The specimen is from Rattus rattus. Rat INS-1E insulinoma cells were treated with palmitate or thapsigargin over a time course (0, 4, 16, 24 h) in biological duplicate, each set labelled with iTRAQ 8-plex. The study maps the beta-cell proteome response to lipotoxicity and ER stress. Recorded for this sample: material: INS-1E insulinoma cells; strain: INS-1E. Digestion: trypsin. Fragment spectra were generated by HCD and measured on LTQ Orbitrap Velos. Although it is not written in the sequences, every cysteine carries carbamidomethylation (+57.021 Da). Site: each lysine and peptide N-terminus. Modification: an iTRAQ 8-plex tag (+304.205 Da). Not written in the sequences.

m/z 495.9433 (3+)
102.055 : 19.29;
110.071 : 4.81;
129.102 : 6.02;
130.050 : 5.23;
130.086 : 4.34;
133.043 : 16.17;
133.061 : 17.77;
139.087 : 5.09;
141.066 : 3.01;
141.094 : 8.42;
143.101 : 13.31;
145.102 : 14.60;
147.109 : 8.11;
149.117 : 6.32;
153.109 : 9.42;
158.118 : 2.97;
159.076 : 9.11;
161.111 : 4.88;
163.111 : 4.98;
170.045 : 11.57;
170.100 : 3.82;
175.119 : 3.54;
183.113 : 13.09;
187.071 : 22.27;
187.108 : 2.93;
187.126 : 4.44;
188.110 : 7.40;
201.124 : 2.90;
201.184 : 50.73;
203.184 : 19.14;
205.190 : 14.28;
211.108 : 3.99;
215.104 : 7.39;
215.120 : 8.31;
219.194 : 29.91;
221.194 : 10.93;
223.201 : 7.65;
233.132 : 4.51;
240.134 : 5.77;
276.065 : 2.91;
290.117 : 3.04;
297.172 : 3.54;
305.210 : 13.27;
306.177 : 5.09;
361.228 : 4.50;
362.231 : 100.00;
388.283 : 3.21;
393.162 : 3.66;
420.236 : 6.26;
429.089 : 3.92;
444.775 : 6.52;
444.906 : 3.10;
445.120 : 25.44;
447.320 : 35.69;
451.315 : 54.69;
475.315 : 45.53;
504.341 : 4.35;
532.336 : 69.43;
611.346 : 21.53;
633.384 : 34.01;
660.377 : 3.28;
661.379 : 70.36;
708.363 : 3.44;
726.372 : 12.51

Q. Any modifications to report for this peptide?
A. Negative.

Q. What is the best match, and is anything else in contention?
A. GLGEVDCK
Posterior probability: 99%
Could also be: n/a

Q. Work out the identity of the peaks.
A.
m/z 102.055: imm E
m/z 133.043: imm C(cam)
m/z 159.076: internal GE-CO
m/z 187.071: internal GE
m/z 187.108: internal VD-CO
m/z 215.104: internal VD
m/z 276.065: internal DC
m/z 305.210: whole tag
m/z 306.177: y2++
m/z 362.231: b1
m/z 447.320: a2
m/z 451.315: y1
m/z 475.315: b2
m/z 504.341: a3
m/z 532.336: b3
m/z 611.346: y2
m/z 633.384: a4
m/z 661.379: b4
m/z 708.363: y3-H2O
m/z 726.372: y3

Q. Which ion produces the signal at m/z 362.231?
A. Peak at m/z 362.231, assigned b1: the first residue (G), charge 1+.

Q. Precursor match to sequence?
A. From the calculated m/z, 495.9446, an error of -2.5 ppm follows.

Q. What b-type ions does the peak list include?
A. b1, b2, b3 and b4.